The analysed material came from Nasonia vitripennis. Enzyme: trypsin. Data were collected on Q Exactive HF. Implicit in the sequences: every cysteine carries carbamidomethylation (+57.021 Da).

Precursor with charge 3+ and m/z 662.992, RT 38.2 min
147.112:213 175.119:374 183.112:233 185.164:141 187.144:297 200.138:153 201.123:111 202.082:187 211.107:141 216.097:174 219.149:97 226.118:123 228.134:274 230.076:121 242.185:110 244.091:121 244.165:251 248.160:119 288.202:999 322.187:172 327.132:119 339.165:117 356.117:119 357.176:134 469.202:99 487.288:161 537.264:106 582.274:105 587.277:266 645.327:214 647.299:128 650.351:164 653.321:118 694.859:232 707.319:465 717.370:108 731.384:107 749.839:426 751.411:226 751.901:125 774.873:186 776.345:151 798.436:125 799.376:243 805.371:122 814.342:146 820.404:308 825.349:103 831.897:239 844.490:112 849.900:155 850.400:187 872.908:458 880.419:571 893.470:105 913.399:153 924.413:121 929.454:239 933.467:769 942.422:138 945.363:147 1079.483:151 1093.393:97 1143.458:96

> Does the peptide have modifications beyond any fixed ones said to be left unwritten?
No reportable modification.

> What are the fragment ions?
y1+ = 147.112, y2+ = 244.165, y6+ = 805.371, y7+ = 942.422, y8+ = 1079.483, y12++ = 774.873, y13++ = 831.897, y14++ = 880.419, b2+ = 228.134, b2-NH3+ = 211.107, a2+ = 200.138, internal PND = 327.132, internal DIQ = 357.176

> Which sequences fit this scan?
LNPNDIQLHHCQLCPK
Probability: 0.99

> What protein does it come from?
Uncharacterized protein (A0A7M7GEH8), residues 382 to 397.

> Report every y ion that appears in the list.
y1, y2, y6, y7, y8, y12, y13 and y14.